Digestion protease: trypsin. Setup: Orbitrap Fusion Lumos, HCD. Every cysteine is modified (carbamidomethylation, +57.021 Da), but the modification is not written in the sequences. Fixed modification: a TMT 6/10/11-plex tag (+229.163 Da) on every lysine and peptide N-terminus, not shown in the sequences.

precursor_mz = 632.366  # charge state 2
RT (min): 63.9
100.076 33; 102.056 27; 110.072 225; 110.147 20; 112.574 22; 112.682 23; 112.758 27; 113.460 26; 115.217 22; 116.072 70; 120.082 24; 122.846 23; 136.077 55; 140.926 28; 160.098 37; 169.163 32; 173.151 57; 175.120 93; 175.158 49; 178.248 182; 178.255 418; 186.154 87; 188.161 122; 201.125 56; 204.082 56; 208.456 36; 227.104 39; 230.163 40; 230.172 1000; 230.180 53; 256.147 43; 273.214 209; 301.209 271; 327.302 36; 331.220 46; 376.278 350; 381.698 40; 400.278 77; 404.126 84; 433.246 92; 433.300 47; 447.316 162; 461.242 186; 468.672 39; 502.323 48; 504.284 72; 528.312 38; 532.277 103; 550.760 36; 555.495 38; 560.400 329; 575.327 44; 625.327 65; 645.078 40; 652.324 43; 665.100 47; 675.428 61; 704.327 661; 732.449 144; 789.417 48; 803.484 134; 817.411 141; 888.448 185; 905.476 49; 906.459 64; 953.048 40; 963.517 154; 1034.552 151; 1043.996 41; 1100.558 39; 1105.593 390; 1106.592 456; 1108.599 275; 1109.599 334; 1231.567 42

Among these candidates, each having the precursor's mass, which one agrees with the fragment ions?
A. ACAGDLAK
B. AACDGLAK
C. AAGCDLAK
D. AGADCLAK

A. A count of matched b and y ions gives 13 for A, 10 for B, 9 for C and 8 for D.

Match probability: 0.99
Assigned peaks:
376.278 y1
447.316 y2
560.400 y3
675.428 y4
732.449 y5
803.484 y6
963.517 y7
301.209 b1
461.242 b2
532.277 b3
704.327 b5
817.411 b6
888.448 b7
273.214 a1
433.246 a2
504.284 a3
789.417 a6
404.126 int. CAGD
230.172 whole tag